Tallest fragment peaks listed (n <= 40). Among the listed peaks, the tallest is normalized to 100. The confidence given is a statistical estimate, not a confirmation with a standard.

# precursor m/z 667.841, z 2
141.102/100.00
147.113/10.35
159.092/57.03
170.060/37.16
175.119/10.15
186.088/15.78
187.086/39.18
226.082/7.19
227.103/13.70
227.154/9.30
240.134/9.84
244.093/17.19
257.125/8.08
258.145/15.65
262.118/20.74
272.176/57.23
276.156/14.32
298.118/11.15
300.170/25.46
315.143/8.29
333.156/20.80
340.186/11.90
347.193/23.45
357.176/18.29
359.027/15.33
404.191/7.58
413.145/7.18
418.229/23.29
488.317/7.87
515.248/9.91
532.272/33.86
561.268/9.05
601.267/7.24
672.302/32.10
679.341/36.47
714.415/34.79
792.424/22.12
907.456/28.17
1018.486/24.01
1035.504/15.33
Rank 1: LWQDIFNAAEK - 0.98
Intensity explained: 59%
Bond coverage: 9 of 10
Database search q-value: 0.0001
Residues whose order the peaks leave open: L1-W2
Peak assignments: 147.113 (y1) | 276.156 (y2) | 347.193 (y3) | 418.229 (y4) | 532.272 (y5) | 679.341 (y6) | 792.424 (y7) | 907.456 (y8) | 1035.504 (y9) | 300.170 (b2) | 258.145 (y2-H2O) | 515.248 (y5-NH3) | 1018.486 (y9-NH3) | 272.176 (a2) | 186.088 (NA internal) | 244.093 (QD internal) | 257.125 (NAA internal) | 262.118 (FN internal) | 315.143 (WQ internal) | 333.156 (FNA internal) | 357.176 (QDI internal) | 404.191 (FNAA internal) | 159.092 (Imm-W)

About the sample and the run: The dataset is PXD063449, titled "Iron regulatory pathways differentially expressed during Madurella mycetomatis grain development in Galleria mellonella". The sample is from Madurella mycetomatis. Sample details: strain: MM55; material: mycelia; treatment: iron limitation; time: 7 days; medium: iron-deplete yeast nitrogen base with glucose and glutamine, pH 6.5; extract: SDS lysate, FASP tryptic digest. The protease here was trypsin. Note that the data were acquired on Q Exactive with HCD fragmentation.